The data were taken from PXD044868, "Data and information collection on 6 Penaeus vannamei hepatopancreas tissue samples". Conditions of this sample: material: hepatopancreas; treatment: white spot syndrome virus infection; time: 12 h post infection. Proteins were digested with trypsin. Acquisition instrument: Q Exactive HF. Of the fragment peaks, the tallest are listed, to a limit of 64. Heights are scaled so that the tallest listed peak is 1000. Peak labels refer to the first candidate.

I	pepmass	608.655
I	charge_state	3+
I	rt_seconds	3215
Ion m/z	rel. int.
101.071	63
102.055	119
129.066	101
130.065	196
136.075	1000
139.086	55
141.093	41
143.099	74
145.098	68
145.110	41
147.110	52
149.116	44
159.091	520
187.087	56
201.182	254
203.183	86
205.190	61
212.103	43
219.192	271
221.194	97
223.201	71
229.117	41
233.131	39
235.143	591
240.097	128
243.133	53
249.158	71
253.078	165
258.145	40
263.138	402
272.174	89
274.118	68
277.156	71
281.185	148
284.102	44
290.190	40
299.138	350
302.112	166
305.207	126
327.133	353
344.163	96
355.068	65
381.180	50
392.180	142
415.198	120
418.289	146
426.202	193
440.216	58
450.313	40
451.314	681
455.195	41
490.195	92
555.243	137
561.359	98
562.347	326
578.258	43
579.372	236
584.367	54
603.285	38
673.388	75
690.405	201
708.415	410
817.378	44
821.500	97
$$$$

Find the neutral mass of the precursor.
1822.943 Da [(m/z − 1.00728) × 3].

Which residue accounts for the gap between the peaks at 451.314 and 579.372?
For a gap of 128.058, the match is glutamine (Q), with residue mass 128.059.

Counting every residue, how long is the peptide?
It contains 11 residues.

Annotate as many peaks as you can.
- Q immonium, 101.07
- E immonium, 102.06
- Y immonium, 136.08
- W immonium, 159.09
- internal LD, 229.12
- a2+, 235.14
- internal IE, 243.13
- b2+, 263.14
- internal DW-CO, 274.12
- y2++, 290.19
- internal YY-CO, 299.14
- internal DW, 302.11
- internal YY, 327.13
- internal YLD, 392.18
- internal LDW, 415.20
- b3+, 426.20
- internal YYL, 440.22
- y1+, 451.31
- internal YYY, 490.20
- internal YYLD, 555.24
- y2-H2O+, 561.36
- y2-NH3+, 562.35
- internal YLDW, 578.26
- y2+, 579.37
- y3-H2O+, 690.41
- y3+, 708.42
- b6+, 817.38
- y4+, 821.50

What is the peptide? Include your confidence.
VYYYLDWIEQK(itraq8)
Match probability: 99%
Also possible: nothing close

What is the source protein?
Chymotrypsin BII (P36178), residues 256 to 266 (other genes whose proteins hold it: 1).

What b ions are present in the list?
b2, b3 and b6.

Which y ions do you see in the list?
y1, y2, y3 and y4.